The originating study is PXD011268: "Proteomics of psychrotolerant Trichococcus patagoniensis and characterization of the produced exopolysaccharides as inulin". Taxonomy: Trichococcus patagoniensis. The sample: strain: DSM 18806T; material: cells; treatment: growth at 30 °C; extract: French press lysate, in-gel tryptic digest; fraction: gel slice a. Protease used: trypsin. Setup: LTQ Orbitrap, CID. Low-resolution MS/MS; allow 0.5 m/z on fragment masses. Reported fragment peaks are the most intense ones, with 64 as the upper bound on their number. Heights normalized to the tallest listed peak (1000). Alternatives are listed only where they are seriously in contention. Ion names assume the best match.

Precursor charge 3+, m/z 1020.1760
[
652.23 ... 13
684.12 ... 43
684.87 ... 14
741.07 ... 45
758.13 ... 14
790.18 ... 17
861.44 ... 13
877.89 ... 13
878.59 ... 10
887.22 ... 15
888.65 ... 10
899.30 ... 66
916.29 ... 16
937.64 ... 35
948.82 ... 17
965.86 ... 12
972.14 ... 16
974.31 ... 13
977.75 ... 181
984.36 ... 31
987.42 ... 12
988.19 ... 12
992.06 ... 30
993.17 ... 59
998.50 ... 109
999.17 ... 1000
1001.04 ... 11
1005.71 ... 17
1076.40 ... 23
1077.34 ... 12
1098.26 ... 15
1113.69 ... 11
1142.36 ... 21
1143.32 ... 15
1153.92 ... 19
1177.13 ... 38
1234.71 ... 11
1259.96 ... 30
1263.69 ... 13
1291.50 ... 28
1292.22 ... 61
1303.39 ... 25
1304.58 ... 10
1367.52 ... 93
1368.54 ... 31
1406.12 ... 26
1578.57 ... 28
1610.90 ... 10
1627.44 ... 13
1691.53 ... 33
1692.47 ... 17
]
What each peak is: 1142.36 (y9) | 1367.52 (y11) | 684.12 (y11^2) | 992.06 (y16^2) | 1177.13 (y19^2) | 1291.50 (y22^2) | 899.30 (y23^3) | 1406.12 (y24^2) | 937.64 (y24^3) | 1076.40 (b10) | 1578.57 (b14) | 1077.34 (b10+i) | 1143.32 (y9+i) | 1368.54 (y11+i)
Candidate: TM[Oxidation]DIGGDKELPYLELPKEM[Oxidation]NPFLGYR (very likely, 90%)
Modified residues: oxidation on M2 and oxidation on M19
Share of listed intensity explained: 20%
Bonds covered: 8 of 25
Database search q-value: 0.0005
Organism: Trichococcus patagoniensis
Neutral mass: 3057.506 Da
Residues whose order the peaks leave open: T1-M2, G5-D7, K8-L10, P11-E14, P16-K17, E18-R26